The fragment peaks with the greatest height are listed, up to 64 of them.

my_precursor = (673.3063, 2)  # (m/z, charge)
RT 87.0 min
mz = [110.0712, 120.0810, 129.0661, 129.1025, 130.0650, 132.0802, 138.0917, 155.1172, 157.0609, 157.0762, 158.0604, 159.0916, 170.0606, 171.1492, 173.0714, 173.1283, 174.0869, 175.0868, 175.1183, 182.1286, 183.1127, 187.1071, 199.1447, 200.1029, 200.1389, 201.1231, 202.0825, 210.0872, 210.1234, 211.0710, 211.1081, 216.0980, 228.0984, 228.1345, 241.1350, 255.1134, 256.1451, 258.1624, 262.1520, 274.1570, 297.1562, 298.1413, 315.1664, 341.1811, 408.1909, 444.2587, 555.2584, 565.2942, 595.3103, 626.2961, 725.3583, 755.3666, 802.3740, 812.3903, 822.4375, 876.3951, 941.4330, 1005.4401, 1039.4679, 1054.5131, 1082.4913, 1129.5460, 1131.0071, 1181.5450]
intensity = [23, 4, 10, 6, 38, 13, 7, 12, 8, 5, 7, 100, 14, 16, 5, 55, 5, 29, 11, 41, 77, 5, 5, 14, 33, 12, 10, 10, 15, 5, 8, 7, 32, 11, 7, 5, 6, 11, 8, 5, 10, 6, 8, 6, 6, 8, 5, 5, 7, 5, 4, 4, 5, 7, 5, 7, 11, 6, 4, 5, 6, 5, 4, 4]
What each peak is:
  120.0810 imm. F
  129.0661 a1
  129.1025 y1-H2O
  157.0609 b1
  200.1029 a2
  210.0872 b2-H2O
  211.0710 b2-NH3
  228.0984 b2
  341.1811 b3
  408.1909 y3
  555.2584 y4
  626.2961 y5
  725.3583 y6-CH4SO
  812.3903 y7-CH4SO
  876.3951 y7
  941.4330 y8-CH4SO
  1005.4401 y8
Potential peptides: {"[+42.0106]-NALESYAFNM[+15.9949]K": "35%"}
Measured neutral mass: 1344.598 Da

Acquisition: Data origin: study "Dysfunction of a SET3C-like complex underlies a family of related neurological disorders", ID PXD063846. Derived from Mus musculus. Recorded for this sample: strain: Flp-In T-REx 293; material: cells; genotype: TBLR1 knockout; treatment: bait: wild-type TBLR1-mCherry. The digestion used trypsin. The peptide ions were fragmented by HCD.